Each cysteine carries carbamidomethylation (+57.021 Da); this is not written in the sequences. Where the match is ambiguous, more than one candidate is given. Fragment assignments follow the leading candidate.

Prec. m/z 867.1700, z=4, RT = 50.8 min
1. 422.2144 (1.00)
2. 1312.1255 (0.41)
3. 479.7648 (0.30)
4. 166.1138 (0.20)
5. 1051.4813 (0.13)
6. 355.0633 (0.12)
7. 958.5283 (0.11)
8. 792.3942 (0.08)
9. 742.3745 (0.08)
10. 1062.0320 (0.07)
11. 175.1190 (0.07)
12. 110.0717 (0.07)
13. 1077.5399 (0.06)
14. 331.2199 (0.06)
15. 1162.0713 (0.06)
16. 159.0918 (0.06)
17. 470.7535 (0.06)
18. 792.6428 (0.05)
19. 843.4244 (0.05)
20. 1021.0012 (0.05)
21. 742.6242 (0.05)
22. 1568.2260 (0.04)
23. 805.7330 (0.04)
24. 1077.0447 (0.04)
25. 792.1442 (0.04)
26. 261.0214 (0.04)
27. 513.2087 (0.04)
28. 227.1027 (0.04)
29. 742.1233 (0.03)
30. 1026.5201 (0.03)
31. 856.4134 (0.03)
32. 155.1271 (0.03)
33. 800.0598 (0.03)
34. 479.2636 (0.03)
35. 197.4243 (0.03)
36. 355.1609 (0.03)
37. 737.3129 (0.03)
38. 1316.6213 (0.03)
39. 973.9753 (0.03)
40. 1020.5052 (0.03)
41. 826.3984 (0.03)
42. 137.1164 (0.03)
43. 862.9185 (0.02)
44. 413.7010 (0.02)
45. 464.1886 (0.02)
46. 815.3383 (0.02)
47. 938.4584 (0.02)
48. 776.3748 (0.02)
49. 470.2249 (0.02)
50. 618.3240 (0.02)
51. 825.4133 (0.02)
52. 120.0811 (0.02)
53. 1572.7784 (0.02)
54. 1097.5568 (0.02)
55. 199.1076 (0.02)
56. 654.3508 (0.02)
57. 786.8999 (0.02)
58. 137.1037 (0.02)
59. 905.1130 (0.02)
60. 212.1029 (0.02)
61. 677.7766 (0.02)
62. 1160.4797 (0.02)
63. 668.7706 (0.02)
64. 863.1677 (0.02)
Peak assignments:
ion	m/z
W immonium	159.0918
y2++	166.1138
y1	175.1190
internal EP-CO	199.1076
internal PN	212.1029
internal EP	227.1027
y2	331.2199
y6-NH3++	413.7010
y6++	422.2144
internal WDPN	513.2087
y13++	776.3748
y22+++	805.7330
y6-H2O	825.4133
y6-NH3	826.3984
y6	843.4244
precursor-NH3++++	862.9185
precursor-NH3++++ iso1	863.1677
y17-NH3++	938.4584
y18-NH3++	973.9753
b11	1051.4813
b27++	1312.1255
b14	1316.6213
b31++	1568.2260
Suggested sequence: AGGDAEPRPAEPPAWAGGARPGPGVWDPNWDRR, low
Observed mass: 3464.651 Da

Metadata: Taxon: Homo sapiens. The sample: strain: HEK293; material: cells; extract: total proteome; method: SILAC labelling; fraction: 10. The digest was prepared with trypsin. Fragmentation technique: HCD.